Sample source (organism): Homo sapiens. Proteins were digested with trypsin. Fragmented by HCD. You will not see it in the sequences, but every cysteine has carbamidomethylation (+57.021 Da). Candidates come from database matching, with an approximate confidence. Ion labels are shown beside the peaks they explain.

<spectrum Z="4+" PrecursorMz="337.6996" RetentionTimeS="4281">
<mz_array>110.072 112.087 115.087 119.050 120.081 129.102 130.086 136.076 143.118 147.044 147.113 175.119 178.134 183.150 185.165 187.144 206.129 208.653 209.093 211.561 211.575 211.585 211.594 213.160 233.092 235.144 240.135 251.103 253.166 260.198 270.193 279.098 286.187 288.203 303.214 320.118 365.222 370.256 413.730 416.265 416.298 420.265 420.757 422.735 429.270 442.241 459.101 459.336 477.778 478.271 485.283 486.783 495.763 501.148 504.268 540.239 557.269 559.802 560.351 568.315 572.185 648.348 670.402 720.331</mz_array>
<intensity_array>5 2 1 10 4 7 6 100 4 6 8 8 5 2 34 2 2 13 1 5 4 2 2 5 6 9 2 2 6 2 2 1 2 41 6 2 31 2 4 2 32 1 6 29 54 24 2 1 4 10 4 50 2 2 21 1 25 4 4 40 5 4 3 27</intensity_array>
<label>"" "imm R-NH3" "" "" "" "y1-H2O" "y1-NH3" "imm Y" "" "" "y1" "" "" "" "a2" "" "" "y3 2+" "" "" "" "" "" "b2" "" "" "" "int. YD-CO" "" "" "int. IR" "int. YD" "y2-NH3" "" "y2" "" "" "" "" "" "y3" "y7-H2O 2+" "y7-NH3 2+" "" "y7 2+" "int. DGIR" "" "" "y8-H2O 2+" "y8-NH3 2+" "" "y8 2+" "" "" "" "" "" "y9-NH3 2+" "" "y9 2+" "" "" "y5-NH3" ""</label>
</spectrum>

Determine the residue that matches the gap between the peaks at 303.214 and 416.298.
The gap equals 113.084 and corresponds to leucine or isoleucine (L/I), which has a residue mass of 113.084.

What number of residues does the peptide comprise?
11 residues in total.

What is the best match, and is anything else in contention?
LVYDGIRDIRK, 0.99

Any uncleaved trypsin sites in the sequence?
Missed cleavages: 2; C-terminal to R7 and R10.